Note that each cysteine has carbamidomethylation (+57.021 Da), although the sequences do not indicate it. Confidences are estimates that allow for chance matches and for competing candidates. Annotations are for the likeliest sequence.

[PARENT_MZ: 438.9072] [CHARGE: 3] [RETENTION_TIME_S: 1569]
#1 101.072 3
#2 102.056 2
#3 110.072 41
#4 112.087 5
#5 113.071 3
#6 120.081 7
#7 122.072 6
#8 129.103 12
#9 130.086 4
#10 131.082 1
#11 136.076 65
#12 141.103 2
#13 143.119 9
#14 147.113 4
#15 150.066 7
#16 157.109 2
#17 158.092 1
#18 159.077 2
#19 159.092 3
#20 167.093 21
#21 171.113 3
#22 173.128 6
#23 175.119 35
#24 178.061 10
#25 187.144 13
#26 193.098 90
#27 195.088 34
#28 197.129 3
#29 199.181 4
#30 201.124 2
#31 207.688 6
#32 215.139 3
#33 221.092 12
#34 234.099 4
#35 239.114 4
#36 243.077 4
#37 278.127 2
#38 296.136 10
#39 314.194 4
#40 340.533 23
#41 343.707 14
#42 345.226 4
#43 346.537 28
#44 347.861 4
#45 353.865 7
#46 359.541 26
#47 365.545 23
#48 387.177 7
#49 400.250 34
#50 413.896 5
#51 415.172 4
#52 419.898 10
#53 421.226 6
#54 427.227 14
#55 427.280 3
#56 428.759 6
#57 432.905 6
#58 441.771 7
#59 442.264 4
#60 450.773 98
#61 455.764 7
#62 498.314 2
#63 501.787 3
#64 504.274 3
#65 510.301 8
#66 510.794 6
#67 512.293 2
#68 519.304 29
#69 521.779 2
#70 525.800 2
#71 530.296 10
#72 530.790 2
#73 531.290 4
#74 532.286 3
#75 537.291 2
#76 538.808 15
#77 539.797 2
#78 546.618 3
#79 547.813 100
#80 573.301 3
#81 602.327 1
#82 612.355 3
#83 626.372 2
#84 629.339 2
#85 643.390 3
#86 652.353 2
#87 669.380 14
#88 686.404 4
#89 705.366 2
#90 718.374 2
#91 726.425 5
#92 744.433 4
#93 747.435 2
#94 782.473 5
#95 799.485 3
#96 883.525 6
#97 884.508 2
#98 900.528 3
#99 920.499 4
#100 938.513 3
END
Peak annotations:
547.813,y10++
450.773,y8++
193.098,a2+
136.076,imm(Y)
110.072,imm(H)
175.119,y1+
195.088,int GH
400.250,y7++
519.304,y9++
346.537,y9+++
365.545,y10+++
167.093,int GH-CO
538.808,y10-H2O++
343.707,y6++
669.380,y6-NH3+
187.144,int TL-CO
221.092,b2+
296.136,int GHT
419.898,y11+++
143.119,int LG-CO
510.301,y9-H2O++
387.177,a4+
441.771,y8-H2O++
432.905,p-H2O+++
510.794,y9-NH3++
112.087,imm(R-NH3)
782.473,y7-NH3+
239.114,int HT
442.264,y8-NH3++
314.194,y2-NH3+
686.404,y6+
415.172,b4+
171.113,int LG
900.528,y8+
215.139,int TL
427.280,y3-NH3+
799.485,y7+
197.129,int TL-H2O
612.355,y5-NH3+
278.127,int GHT-H2O
157.109,y1-H2O+
629.339,y11++
498.314,y4-NH3+
158.092,y1-NH3+
Best candidate: GYGHTLGNALRR
Confidence in the match: firm, 99%
PTMs: none
Molecular formula: C56H91N21O16
Monoisotopic mass: 1313.6953 Da
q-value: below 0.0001

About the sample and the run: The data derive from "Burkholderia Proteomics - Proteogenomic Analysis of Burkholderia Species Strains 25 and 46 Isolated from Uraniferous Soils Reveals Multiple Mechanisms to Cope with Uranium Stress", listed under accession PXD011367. The biological source of the sample is Burkholderia sp. H5.7(2011). Experimental condition: strain: SRS-46; genome: SAMN08567954; material: cells; treatment: untreated (no uranium); dose: 0 µM uranium; time: 1 day; medium: 4 M medium with 0.04% yeast extract. Enzymatic digestion was performed using trypsin. Instrument for these spectra: Q Exactive.